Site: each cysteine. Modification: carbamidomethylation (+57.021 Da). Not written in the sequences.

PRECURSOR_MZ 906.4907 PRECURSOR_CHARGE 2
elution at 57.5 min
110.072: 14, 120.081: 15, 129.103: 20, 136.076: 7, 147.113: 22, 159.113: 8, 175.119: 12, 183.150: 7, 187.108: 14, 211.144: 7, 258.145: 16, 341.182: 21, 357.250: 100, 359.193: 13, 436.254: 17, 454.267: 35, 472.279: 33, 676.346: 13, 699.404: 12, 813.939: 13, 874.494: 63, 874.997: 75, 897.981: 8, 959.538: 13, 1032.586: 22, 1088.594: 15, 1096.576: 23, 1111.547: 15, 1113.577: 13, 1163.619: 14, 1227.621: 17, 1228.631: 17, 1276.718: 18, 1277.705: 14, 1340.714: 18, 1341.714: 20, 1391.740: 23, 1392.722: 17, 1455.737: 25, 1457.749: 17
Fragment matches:
mz,ion
147.113,y1+ +K
357.250,y3+ +PL
699.404,y6+ +QVD
1096.576,y9+ +HM[Oxidation]L
1227.621,y10+ +M
187.108,b2+ +SV
258.145,b3+ +A
359.193,b4+ +T
472.279,b5+ +L
1113.577,b10+
1340.714,b12+ +QV
1455.737,b13+ +D
129.103,y1-H2O+
1032.586,y9-CH4SO+
1163.619,y10-CH4SO+
1276.718,y11-CH4SO+
341.182,b4-H2O+
454.267,b5-H2O+
1391.740,b13-CH4SO+
159.113,a2+
874.494,precursor-CH4SO++
897.981,precursor-NH3++
183.150,internal PL-CO
211.144,internal PL
110.072,imm H
874.997,precursor-CH4SO++ iso1
1228.631,y10+ iso1
1341.714,b12+ iso1
Assignment: SVATLLMHM[Oxidation]LQVDPLK (confidence 0.98)
PTMs: oxidation on M9; Elemental formula: C80H138N20O23S2; Theoretical neutral mass: 1810.9685 Da; Intensity explained: 80%; Cleavages seen: 10 of 15; Protein match: 5'-AMP-activated protein kinase catalytic subunit alpha-2 (PRKAA2, P54646); Position in protein: 240-255; Species: Homo sapiens

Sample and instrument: Sample from Homo sapiens. The digest was prepared with trypsin. Fragmentation technique: HCD.